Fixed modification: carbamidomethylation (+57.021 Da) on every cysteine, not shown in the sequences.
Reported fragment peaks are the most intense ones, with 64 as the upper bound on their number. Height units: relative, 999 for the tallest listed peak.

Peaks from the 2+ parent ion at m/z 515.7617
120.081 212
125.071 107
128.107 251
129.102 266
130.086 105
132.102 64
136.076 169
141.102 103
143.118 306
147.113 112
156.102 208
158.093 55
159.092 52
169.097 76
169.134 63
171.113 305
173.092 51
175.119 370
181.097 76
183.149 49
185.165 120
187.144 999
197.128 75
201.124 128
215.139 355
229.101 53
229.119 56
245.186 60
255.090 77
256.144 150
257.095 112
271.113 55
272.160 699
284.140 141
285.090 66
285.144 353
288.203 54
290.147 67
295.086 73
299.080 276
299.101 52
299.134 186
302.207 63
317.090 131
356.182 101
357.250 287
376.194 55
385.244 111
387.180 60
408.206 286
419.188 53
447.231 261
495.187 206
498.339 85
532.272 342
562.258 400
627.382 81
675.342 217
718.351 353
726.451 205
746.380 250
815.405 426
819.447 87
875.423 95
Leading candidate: [Acetyl]-LEALDANSR - good, 85%
Modified residues: acetylation on the N-terminus; Error: -0.2 ppm; Source protein: Clathrin light chain A (CLTA, P09496); Location: 121-129; Protein's organism: Homo sapiens; Stretches of unproven order: N7-S8
Peaks accounted for:
128.107,a1
156.102,b1
158.093,y1-NH3
175.119,y1
285.144,b2
356.182,b3
376.194,y3
447.231,y4
562.258,y5
675.342,y6
746.380,y7
875.423,y8

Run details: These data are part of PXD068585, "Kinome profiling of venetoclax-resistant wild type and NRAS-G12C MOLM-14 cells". The material is from Homo sapiens. Recorded for this sample: strain: MOLM-14; material: cells; genotype: NRAS G12C; extract: multiplexed kinase inhibitor bead enrichment. Digestion protease: trypsin. Recorded with HCD fragmentation (instrument: Q Exactive HF).